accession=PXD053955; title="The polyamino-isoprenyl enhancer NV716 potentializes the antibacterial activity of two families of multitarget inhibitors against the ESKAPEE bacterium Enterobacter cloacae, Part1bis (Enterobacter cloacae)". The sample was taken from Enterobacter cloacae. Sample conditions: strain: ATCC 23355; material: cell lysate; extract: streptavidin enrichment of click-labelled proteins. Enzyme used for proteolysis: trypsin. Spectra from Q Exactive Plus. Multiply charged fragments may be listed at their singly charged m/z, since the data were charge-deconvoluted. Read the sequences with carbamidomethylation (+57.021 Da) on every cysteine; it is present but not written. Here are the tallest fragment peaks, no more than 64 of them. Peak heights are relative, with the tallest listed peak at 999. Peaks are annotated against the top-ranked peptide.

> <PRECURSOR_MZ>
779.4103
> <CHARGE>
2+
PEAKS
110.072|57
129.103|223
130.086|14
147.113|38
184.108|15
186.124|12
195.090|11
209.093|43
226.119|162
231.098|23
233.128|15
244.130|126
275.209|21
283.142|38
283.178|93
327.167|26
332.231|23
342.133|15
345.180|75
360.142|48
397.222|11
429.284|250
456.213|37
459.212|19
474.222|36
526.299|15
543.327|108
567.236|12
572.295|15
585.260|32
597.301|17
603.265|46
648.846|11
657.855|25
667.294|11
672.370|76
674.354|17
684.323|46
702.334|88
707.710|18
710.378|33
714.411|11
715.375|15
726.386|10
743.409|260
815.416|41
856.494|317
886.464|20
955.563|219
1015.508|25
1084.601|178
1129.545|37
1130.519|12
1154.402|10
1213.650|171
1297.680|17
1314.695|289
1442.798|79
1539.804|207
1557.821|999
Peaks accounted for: y1+ +K at 147.113; y2+ +K at 275.209; y3+ +G at 332.231; y4+ +P at 429.284; y5+ +N at 543.327; y6+ +E at 672.370; y7+ +A at 743.409; y8+ +I at 856.494; y9+ +V at 955.563; y10+ +E at 1084.601; y11+ +E at 1213.650; y12+ +T at 1314.695; y12++ at 657.855; y13+ +K at 1442.798; b2+ +DK at 244.130; b3+ +T at 345.180; b4+ +E at 474.222; b5+ +E at 603.265; b6+ +V at 702.334; b7+ +I at 815.416; b8+ +A at 886.464; b9+ +E at 1015.508; b10+ +N at 1129.545; y1-H2O+ at 129.103; y1-NH3+ at 130.086; y5-NH3+ at 526.299; y7-NH3+ at 726.386; y12-NH3+ at 1297.680; y12-H2O++ at 648.846; b2-H2O+ at 226.119; b3-H2O+ at 327.167; b4-H2O+ at 456.213; b5-H2O+ at 585.260; b6-H2O+ at 684.323; parent+ at 1557.821; int. GK at 186.124; int. TE at 231.098; int. PGK at 283.178; int. TEE-H2O at 342.133; int. TEE at 360.142; int. NPGK at 397.222; int. TEEV at 459.212
Match: DKTEEVIAENPGKK
Confidence: 99%
PTMs: none
Molecular formula: C66H112N18O25
Calculated monoisotopic mass: 1556.8046 Da
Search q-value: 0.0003
Measured neutral mass: 1556.806 Da
Order not shown by the fragments: none